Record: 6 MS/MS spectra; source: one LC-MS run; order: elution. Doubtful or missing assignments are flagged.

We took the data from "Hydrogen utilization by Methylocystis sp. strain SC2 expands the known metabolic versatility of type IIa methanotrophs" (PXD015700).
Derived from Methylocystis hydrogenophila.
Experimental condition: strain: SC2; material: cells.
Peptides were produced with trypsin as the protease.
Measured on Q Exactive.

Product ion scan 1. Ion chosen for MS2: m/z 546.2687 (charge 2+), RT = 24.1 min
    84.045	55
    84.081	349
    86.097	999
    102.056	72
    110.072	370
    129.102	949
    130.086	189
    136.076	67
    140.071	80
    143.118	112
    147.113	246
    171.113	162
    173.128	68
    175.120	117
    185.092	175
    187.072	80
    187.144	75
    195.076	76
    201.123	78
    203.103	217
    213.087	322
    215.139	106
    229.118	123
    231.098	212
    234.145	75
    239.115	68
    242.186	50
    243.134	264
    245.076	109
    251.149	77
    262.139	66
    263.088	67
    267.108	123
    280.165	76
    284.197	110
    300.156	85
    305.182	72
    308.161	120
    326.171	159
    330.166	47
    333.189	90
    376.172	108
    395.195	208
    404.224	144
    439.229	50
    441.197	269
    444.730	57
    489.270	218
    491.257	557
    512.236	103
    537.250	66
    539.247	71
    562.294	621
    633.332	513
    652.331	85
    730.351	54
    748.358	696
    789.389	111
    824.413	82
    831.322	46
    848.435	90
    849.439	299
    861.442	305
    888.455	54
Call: ETLDAASASAR
Estimated confidence: confident, 99%
Peak identities: 84.045 [imm. E-H2O] | 86.097 [imm. L/I] | 102.056 [a1] | 175.120 [y1] | 187.072 [DA internal] | 187.144 [TL-CO internal] | 201.123 [LD-CO internal] | 203.103 [a2] | 213.087 [b2-H2O] | 215.139 [TL internal] | 229.118 [LD internal] | 231.098 [b2] | 300.156 [LDA internal] | 308.161 [y7-H2O²⁺] | 326.171 [b3-H2O] | 330.166 [TLD internal] | 333.189 [y3] | 404.224 [y4] | 441.197 [b4-H2O] | 491.257 [y5] | 512.236 [b5-H2O] | 562.294 [y6] | 633.332 [y7] | 730.351 [y8-H2O] | 748.358 [y8] | 861.442 [y9]

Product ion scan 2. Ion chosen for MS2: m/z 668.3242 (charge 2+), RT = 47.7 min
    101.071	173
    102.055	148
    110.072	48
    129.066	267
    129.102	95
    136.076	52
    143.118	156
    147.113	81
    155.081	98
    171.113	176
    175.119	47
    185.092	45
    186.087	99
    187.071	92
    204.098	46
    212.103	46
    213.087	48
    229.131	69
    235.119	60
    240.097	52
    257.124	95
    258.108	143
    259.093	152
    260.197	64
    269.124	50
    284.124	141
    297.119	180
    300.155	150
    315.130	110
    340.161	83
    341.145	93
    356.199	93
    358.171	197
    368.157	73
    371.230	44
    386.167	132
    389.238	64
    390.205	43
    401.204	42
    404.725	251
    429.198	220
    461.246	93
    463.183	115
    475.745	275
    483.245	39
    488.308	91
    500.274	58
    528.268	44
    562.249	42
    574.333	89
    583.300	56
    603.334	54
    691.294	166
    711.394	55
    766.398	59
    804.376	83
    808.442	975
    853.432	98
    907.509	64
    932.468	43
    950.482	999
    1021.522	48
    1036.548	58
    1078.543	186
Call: unidentified

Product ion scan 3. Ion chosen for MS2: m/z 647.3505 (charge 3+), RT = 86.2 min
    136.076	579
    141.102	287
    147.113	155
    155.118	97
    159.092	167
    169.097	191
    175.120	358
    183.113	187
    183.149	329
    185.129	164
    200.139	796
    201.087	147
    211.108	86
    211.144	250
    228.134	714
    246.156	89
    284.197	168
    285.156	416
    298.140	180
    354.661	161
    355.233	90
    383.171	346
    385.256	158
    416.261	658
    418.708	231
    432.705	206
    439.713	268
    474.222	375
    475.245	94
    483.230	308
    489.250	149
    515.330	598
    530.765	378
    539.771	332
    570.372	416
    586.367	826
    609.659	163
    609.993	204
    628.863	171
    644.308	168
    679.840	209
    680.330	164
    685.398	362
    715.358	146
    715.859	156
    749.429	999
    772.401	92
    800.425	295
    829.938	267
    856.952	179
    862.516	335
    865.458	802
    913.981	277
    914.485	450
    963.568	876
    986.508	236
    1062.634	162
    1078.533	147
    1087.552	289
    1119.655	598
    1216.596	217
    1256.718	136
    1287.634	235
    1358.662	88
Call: none found

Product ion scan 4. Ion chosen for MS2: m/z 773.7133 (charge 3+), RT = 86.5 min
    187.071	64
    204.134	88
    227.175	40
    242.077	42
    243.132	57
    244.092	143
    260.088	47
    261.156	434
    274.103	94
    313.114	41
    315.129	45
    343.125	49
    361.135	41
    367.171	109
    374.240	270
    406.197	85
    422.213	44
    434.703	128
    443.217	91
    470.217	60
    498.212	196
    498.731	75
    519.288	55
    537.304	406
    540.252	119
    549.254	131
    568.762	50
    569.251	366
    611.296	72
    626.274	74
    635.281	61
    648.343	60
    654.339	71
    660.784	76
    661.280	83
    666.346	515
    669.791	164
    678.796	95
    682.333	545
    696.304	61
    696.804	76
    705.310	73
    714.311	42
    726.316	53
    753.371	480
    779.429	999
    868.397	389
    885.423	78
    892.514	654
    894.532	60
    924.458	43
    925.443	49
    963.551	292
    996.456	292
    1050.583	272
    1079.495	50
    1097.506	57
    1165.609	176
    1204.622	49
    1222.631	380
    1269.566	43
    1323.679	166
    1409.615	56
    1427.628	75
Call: unknown

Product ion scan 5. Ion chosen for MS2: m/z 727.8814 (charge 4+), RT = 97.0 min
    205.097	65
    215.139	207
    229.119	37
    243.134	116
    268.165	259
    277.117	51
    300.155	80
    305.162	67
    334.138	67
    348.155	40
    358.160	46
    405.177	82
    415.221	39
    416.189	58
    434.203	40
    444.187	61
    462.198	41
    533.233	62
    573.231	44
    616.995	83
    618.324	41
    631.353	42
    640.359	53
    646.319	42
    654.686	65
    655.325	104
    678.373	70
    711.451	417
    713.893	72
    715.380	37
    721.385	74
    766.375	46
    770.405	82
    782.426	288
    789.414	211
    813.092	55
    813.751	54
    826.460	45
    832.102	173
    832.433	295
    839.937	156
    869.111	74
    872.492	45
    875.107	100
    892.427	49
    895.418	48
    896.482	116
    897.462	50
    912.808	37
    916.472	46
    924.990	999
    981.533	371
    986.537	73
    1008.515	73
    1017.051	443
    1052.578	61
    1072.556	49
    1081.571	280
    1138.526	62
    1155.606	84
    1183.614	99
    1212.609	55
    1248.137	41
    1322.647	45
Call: ATLEGAGFEAIGLDHFARPEDPLAVAAR(me)
Estimated confidence: likely, 70%
Runners-up: ATLEGAGFEAIGLDHFARPED(me)PLAVAAR, unlikely, 5%
The fragments leave the site open.
Peak identities, assuming the first: 205.097 [GF internal] | 215.139 [TL internal] | 229.119 [LD internal] | 243.134 [LE internal] | 268.165 [b3-H2O] | 277.117 [FE internal] | 300.155 [LEG internal] | 334.138 [GFE internal] | 348.155 [FEA internal] | 405.177 [AGFE internal] | 415.221 [b4] | 616.995 [y17³⁺] | 631.353 [y12-H2O²⁺] | 640.359 [y12²⁺] | 654.686 [y18³⁺] | 678.373 [y19³⁺] | 711.451 [y7] | 713.893 [y13²⁺] | 721.385 [y20³⁺] | 770.405 [y21³⁺] | 782.426 [y14²⁺] | 789.414 [y22³⁺] | 813.092 [y23³⁺] | 832.102 [y24³⁺] | 832.433 [y24³⁺ isotope] | 839.937 [y15²⁺] | 875.107 [y25³⁺] | 896.482 [y16²⁺] | 912.808 [y26³⁺] | 916.472 [y17-NH3²⁺] | 924.990 [y17²⁺] | 981.533 [y18²⁺] | 1017.051 [y19²⁺] | 1052.578 [y10] | 1072.556 [y20-H2O²⁺] | 1081.571 [y20²⁺] | 1183.614 [y22²⁺]

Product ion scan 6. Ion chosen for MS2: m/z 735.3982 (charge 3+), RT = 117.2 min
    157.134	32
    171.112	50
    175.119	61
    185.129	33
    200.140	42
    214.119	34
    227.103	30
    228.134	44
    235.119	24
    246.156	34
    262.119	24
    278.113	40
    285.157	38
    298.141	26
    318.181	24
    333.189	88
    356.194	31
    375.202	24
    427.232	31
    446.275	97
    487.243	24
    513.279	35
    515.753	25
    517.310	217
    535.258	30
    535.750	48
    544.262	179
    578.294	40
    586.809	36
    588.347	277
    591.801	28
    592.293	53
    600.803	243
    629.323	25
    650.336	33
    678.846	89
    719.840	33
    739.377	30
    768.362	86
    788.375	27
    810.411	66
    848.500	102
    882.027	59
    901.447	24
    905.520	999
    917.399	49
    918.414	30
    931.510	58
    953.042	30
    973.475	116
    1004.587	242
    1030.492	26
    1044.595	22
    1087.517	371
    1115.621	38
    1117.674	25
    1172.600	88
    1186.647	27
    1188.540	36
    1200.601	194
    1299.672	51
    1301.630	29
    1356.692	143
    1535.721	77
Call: GLEGRPEAYNLVGIFAALSGR(me)
Estimated confidence: likely, 65%
Peak identities: 157.134 [AL-CO internal] | 171.112 [b2] | 185.129 [AL internal] | 200.140 [NL-CO internal] | 227.103 [PE internal] | 228.134 [NL internal] | 246.156 [y2] | 278.113 [YN internal] | 298.141 [PEA internal] | 318.181 [GIF internal] | 333.189 [y3] | 446.275 [y4] | 487.243 [b9²⁺] | 513.279 [b5] | 517.310 [y5] | 535.258 [b10-H2O²⁺] | 535.750 [b10-NH3²⁺] | 544.262 [b10²⁺] | 588.347 [y6] | 591.801 [b11-H2O²⁺] | 592.293 [b11-NH3²⁺] | 600.803 [b11²⁺] | 650.336 [b12²⁺] | 678.846 [b13²⁺] | 739.377 [b7] | 810.411 [b8] | 848.500 [y8] | 905.520 [y9] | 973.475 [b9] | 1004.587 [y10] | 1087.517 [b10] | 1117.674 [y11] | 1172.600 [a11] | 1200.601 [b11] | 1299.672 [b12] | 1356.692 [b13]